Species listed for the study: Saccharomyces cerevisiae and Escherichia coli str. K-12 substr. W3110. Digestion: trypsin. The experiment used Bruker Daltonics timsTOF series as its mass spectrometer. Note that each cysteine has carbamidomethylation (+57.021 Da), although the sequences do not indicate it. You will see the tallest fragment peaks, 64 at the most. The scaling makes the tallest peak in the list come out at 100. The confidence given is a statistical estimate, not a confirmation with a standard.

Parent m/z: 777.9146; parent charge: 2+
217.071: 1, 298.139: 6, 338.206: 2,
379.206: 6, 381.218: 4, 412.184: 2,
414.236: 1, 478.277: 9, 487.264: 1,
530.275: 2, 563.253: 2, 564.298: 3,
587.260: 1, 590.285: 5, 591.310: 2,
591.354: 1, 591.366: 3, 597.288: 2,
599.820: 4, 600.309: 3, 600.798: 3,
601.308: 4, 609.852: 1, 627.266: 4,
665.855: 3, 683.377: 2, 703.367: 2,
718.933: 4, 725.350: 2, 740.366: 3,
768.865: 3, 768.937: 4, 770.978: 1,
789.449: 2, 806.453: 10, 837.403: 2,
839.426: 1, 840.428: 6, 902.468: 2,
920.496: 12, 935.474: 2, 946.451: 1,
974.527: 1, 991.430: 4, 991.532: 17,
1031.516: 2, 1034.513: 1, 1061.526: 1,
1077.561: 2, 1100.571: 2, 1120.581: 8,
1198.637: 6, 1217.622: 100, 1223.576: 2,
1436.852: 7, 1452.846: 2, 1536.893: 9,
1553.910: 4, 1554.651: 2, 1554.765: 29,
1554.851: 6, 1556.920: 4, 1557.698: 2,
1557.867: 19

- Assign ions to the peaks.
  y11 = 1217.622; y9 = 991.532; y8 = 920.496; y7 = 806.453; y4 = 478.277; y10 = 1120.581; y3 = 379.206; int PEA = 298.139; y12(2+) = 665.855; y11-H2O(2+) = 600.309; y5 = 591.366; b5 = 564.298; y11-NH3(2+) = 600.798; b3 = 338.206; int PEAN = 412.184; y8-H2O = 902.468; b10 = 1077.561; y9-H2O(2+) = 487.264; b9-H2O = 946.451

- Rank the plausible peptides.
  (pyro)-QILPEANSQIVGFR (0.99)

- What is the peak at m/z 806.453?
  m/z 806.453 is labelled y7, which refers to the last 7 residues (SQIVGFR), charge 1+.

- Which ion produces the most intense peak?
  The ion at m/z 1217.622 is y11, corresponding to the last 11 residues (PEANSQIVGFR), charge 1+.

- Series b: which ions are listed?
  b3, b5 and b10.

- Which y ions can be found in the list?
  y3, y4, y5, y7, y8, y9, y10, y11 and y12.